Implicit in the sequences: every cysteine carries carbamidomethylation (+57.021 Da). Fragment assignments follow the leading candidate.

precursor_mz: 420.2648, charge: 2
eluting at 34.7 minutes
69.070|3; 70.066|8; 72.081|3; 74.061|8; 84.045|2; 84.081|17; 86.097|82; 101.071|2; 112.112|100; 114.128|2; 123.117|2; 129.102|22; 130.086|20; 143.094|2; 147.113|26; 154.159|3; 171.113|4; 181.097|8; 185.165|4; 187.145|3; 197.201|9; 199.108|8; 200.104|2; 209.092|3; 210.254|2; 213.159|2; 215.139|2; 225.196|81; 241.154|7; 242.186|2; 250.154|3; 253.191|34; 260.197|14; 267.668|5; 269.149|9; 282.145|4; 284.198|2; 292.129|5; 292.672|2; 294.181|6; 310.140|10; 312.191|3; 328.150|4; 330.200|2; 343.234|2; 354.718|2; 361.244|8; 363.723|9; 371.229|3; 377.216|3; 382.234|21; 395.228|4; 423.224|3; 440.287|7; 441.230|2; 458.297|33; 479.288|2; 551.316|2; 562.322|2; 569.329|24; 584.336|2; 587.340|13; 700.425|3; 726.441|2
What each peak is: {"imm. P": 70.066, "imm. T": 74.061, "imm. E-H2O": 84.045, "imm. K-NH3": 84.081, "imm. L/I": 86.097, "a1": 112.112, "y1-H2O": 129.102, "y1-NH3": 130.086, "y1": 147.113, "int PT-CO": 171.113, "int PT-H2O": 181.097, "int TL-CO": 187.145, "int PT": 199.108, "int TL": 215.139, "a2": 225.196, "y2-H2O": 242.186, "b2": 253.191, "y2": 260.197, "int PTL-H2O": 294.181, "int EPT-H2O": 310.140, "int PTL": 312.191, "int EPT": 328.150, "y3-H2O": 343.234, "y3": 361.244, "b3": 382.234, "y4-H2O": 440.287, "y4": 458.297, "b4": 479.288, "b5-H2O": 562.322, "y5-H2O": 569.329, "y5": 587.340, "y6": 700.425}
Likeliest peptide: [+26.0157]-ILEPTLK - 0.85
Mass error: -1.6 ppm
Share of listed intensity explained: 84%
Bond coverage: 6 of 6
Precursor neutral mass: 838.515 Da

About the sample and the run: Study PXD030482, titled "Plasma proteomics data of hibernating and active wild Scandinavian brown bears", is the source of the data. Sample organism: Ursus arctos arctos. Protease used: trypsin. MS/MS on Q Exactive HF, fragmentation by HCD.